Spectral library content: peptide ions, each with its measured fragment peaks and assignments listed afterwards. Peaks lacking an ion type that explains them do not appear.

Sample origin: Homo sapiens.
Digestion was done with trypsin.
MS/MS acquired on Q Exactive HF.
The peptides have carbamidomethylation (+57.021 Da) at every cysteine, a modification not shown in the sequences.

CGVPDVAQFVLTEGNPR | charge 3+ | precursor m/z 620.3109
158.093 (int. 6) "y1-NH3+"
169.134 (int. 5) "internal-VP-CO"
175.119 (int. 19) "y1+"
185.092 (int. 10) "internal-PD-CO"
187.144 (int. 22) "internal-LT-CO"
190.065 (int. 7) "a2+"
197.129 (int. 8) "internal-VP"
200.103 (int. 10) "internal-AQ"
212.104 (int. 6) "internal-NP"
213.087 (int. 34) "internal-PD"
215.139 (int. 8) "internal-LT"
218.060 (int. 19) "b2+"
255.146 (int. 44) "y2-NH3+"
272.172 (int. 28) "y2+"
289.134 (int. 10) "a3+"
312.156 (int. 28) "internal-VPD"
317.128 (int. 49) "b3+"
369.188 (int. 7) "y3-NH3+"
383.192 (int. 12) "internal-PDVA"
386.215 (int. 6) "y3+"
443.237 (int. 59) "y4+"
511.251 (int. 15) "internal-PDVAQ"
529.209 (int. 20) "b5+"
572.279 (int. 33) "y5+"
600.285 (int. 7) "a6+"
628.277 (int. 41) "b6+"
658.318 (int. 10) "internal-PDVAQF"
673.328 (int. 85) "y6+"
699.313 (int. 16) "b7+"
768.397 (int. 7) "y7-H2O+"
786.412 (int. 100) "y7+"
799.373 (int. 7) "a8+"
827.372 (int. 27) "b8+"
885.480 (int. 38) "y8+"
974.443 (int. 11) "b9+"
1032.548 (int. 24) "y9+"
Chance of being right: 99%

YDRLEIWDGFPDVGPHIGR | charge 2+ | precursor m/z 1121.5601
159.093 (int. 5) "W immonium"
175.119 (int. 12) "y1+"
232.141 (int. 9) "y2+"
235.120 (int. 7) "internal-PH"
405.225 (int. 3) "internal-GPHI"
418.174 (int. 11) "b3-NH3+"
435.201 (int. 8) "b3+"
531.255 (int. 5) "b4-NH3+"
579.337 (int. 7) "y5+"
636.358 (int. 16) "y6+"
660.301 (int. 7) "b5-NH3+"
677.328 (int. 13) "b5+"
718.399 (int. 5) "y7-NH3+"
735.427 (int. 100) "y7+"
773.385 (int. 4) "b6-NH3+"
790.410 (int. 4) "b6+"
947.507 (int. 14) "y9+"
948.497 (int. 8) "a7+"
974.003 (int. 4) "y17-NH3++"
976.492 (int. 6) "b7+"
982.512 (int. 31) "y17++"
1091.517 (int. 86) "b8+"
1112.551 (int. 9) "precursor-H2O++"
1113.045 (int. 18) "precursor-NH3++"
1134.571 (int. 5) "y11-NH3+"
1151.597 (int. 81) "y11+"
1249.587 (int. 4) "y12-NH3+"
1266.622 (int. 13) "y12+"
1295.607 (int. 9) "b10+"
1452.703 (int. 15) "y13+"
1507.691 (int. 47) "b12+"
1565.781 (int. 10) "y14+"
1606.741 (int. 5) "b13+"
1663.786 (int. 7) "b14+"
1807.912 (int. 4) "y16+"
1808.915 (int. 5) "y16+ isotope"
Chance of being right: 99%